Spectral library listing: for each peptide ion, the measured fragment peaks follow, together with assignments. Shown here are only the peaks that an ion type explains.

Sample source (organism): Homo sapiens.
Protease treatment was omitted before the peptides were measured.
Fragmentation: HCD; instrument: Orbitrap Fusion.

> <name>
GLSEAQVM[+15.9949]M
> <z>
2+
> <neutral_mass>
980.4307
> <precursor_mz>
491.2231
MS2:
1) 84.044(87) Imm-E-H2O
2) 86.096(705) Imm-L/I
3) 101.071(85) Imm-Q
4) 102.055(45) Imm-E
5) 104.053(137) Imm-M
6) 143.118(999) a2
7) 150.058(349) y1
8) 171.113(377) b2
9) 173.129(68) internal-LS-CO
10) 183.113(54) internal-LS-H2O
11) 189.087(94) internal-SE-CO
12) 199.071(59) internal-SE-H2O
13) 200.103(123) internal-AQ
14) 201.124(51) internal-LS
15) 217.082(215) internal-SE
16) 233.096(159) y2-CH4SO
17) 240.135(64) b3-H2O
18) 247.111(126) internal-VM[+15.9949]
19) 258.145(95) b3
20) 288.119(98) internal-SEA
21) 297.094(470) y2
22) 299.172(37) internal-AQV
23) 332.164(58) y3-CH4SO
24) 369.177(93) b4-H2O
25) 387.187(61) b4
26) 396.163(390) y3
27) 416.178(75) internal-SEAQ
28) 440.215(57) b5-H2O
29) 458.225(81) b5
30) 482.220(40) prec-H2O++
31) 506.210(40) y4-H2O
32) 524.221(106) y4
33) 531.260(50) y5-CH4SO
34) 568.273(72) b6-H2O
35) 586.284(155) b6
36) 595.258(155) y5
37) 667.341(104) b7-H2O
38) 668.331(40) b7-NH3
39) 685.351(172) b7
40) 724.301(46) y6
41) 747.334(58) y7-CH4SO
42) 811.332(253) y7
43) 814.375(82) b8-H2O
44) 832.386(197) b8
END
Match confidence: almost certain

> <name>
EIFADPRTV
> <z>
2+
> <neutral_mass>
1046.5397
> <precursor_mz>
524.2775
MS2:
1) 84.044(32) Imm-E-H2O
2) 86.096(146) Imm-L/I
3) 102.055(30) a1
4) 120.081(392) Imm-F
5) 191.118(38) internal-FA-CO
6) 215.139(328) a2
7) 219.113(32) internal-FA
8) 225.123(33) b2-H2O
9) 243.134(117) b2
10) 254.161(53) internal-PR
11) 334.140(72) internal-FAD
12) 355.209(13) internal-PRT
13) 358.209(22) y3-NH3
14) 372.192(98) b3-H2O
15) 375.235(10) y3
16) 390.202(23) b3
17) 403.214(104) y7++
18) 443.229(56) b4-H2O
19) 454.278(24) y4-H2O
20) 455.262(25) y4-NH3
21) 461.241(11) b4
22) 472.288(999) y4
23) 515.272(40) prec-H2O++
24) 558.256(56) b5-H2O
25) 576.267(31) b5
26) 587.315(144) y5
27) 658.352(138) y6
28) 805.420(258) y7
END
Match confidence: almost certain

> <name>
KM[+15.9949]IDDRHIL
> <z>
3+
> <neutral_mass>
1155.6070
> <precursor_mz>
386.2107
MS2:
1) 84.080(689) Imm-K-NH3
2) 86.096(999) Imm-L/I
3) 110.071(472) Imm-H
4) 112.087(76) Imm-R-NH3
5) 132.101(176) y1
6) 195.112(44) b3++
7) 212.139(57) b2-CH4SO
8) 245.186(59) y2
9) 272.135(58) internal-DR
10) 327.190(454) y5++
11) 364.878(145) prec-CH4SO+++
12) 380.534(359) prec-NH3+++
13) 409.194(107) internal-DRH
14) 440.249(45) b4-CH4SO
15) 448.208(96) b7-NH3++
16) 456.721(287) b7++
17) 487.219(43) b4-NH3
18) 500.242(49) internal-IDDR
19) 504.249(226) b4
20) 513.263(164) b8++
21) 768.399(123) y6
END
Match confidence: highly likely

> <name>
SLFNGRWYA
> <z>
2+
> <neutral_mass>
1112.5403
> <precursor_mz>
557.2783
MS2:
1) 86.096(100) Imm-L/I
2) 120.081(72) Imm-F
3) 136.076(30) Imm-Y
4) 159.092(999) Imm-W
5) 173.128(125) a2
6) 201.123(51) b2
7) 457.219(47) y7++
8) 512.753(23) b8++
9) 652.320(34) y5
10) 766.362(73) y6
11) 913.429(124) y7
END
Match confidence: highly likely

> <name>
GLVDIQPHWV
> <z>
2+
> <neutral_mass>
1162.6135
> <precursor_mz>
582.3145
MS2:
1) 84.044(141) Imm-Q-NH3
2) 86.096(867) Imm-L/I
3) 110.071(367) Imm-H
4) 143.117(694) a2
5) 159.091(184) Imm-W
6) 171.112(412) b2
7) 270.181(199) b3
8) 385.207(207) b4
9) 441.224(251) y3
10) 497.261(274) y8++
11) 498.296(412) b5
12) 538.277(999) y4
13) 573.311(110) prec-H2O++
14) 573.796(170) prec-NH3++
15) 626.350(306) b6
16) 649.310(107) y5-NH3
17) 666.335(382) y5
18) 779.419(207) y6
19) 894.446(679) y7
20) 993.513(335) y8
END
Match confidence: almost certain

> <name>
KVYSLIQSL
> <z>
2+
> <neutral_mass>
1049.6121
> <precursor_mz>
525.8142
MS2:
1) 84.044(73) Imm-Q-NH3
2) 84.081(258) Imm-K-NH3
3) 86.096(999) Imm-L/I
4) 101.071(57) Imm-Q
5) 132.102(152) y1
6) 136.076(97) Imm-Y
7) 201.123(145) y2-H2O
8) 219.134(172) y2
9) 231.124(309) b4-NH3++
10) 329.186(44) y3-H2O
11) 347.192(53) y3
12) 391.234(25) b3
13) 516.808(68) prec-H2O++
14) 563.359(28) a5
15) 591.351(117) b5
16) 704.433(122) b6
17) 832.492(137) b7
18) 919.525(46) b8
END
Match confidence: almost certain